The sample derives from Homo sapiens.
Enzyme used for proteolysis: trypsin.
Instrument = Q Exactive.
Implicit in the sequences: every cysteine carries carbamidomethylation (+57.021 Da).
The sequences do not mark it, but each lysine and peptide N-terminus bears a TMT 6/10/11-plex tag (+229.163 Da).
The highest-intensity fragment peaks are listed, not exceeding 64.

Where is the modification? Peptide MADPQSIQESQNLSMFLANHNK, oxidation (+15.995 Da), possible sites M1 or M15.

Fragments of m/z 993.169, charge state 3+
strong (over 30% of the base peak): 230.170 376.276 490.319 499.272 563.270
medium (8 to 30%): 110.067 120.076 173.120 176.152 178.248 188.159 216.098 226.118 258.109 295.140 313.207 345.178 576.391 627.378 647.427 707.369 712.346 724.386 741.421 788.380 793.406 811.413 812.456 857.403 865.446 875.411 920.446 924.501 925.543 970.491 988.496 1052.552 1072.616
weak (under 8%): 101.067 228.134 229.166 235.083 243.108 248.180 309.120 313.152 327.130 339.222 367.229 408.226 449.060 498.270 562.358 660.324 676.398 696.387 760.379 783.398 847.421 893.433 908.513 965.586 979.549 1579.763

The modification resides on M1; written in full, M[Oxidation]ADPQSIQESQNLSMFLANHNK. Agreement with b3 at 563.270, b6 at 875.411 and b7 at 988.496 is found for M1 but not for M15.

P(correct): 99%
Fragment assignments: 376.276 y1; 490.319 y2; 627.378 y3; 741.421 y4; 812.456 y5; 925.543 y6; 1072.616 y7; 563.270 b3; 660.324 b4; 788.380 b5; 875.411 b6; 988.496 b7; 908.513 y6-NH3; 499.272 b3-CH4SO; 724.386 b5-CH4SO; 811.413 b6-CH4SO; 857.403 b6-H2O; 924.501 b7-CH4SO; 970.491 b7-H2O; 1052.552 b8-CH4SO; 847.421 a6; 295.140 internal PQS-H2O; 313.152 internal PQS; 230.170 whole tag